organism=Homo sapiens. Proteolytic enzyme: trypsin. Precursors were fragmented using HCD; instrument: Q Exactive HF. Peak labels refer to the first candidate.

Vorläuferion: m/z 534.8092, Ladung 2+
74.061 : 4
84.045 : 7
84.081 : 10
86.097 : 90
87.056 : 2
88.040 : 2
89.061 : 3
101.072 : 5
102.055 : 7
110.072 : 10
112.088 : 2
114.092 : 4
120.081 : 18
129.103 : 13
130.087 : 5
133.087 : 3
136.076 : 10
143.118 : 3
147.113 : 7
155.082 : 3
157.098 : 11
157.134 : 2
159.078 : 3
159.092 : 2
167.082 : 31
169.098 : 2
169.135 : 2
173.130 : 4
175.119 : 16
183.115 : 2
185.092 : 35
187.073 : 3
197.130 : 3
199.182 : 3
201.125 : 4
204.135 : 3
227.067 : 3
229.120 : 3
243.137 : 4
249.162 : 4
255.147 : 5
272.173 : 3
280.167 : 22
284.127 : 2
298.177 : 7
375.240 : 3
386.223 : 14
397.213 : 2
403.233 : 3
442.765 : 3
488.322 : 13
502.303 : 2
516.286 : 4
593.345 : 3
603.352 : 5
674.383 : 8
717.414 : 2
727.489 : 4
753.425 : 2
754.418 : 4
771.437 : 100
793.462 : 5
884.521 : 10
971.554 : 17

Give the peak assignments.
- y1 +R, 175.119
- y3 +LS, 375.240
- y4 +L, 488.322
- y5 +D, 603.352
- y6 +A, 674.383
- y7 +P, 771.437
- y7^2+, 386.223
- y8 +L, 884.521
- y8^2+, 442.765
- y9 +S, 971.554
- b2 +PS, 185.092
- b3 +L, 298.177
- y7-H2O, 753.425
- b2-H2O, 167.082
- b3-H2O, 280.167
- a2, 157.098
- int. AD-CO, 159.078
- int. PA, 169.098
- int. SL-CO, 173.130
- int. SL-H2O, 183.115
- int. AD, 187.073
- int. SL, 201.125
- int. DL, 229.120
- int. PAD, 284.127
- imm(L/I), 86.097
- imm(D), 88.040
- imm(R-NH3), 112.088

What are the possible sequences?
- PSLPADLLSR - very strong

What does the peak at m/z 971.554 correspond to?
m/z 971.554 is assigned as y9, that is, the last 9 residues (SLPADLLSR), charge 1+.

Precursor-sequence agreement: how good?
With a calculated m/z of 534.8060, the error comes to +5.9 ppm.

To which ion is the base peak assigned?
Identity of m/z 771.437: y7 - the last 7 residues (PADLLSR), charge 1+.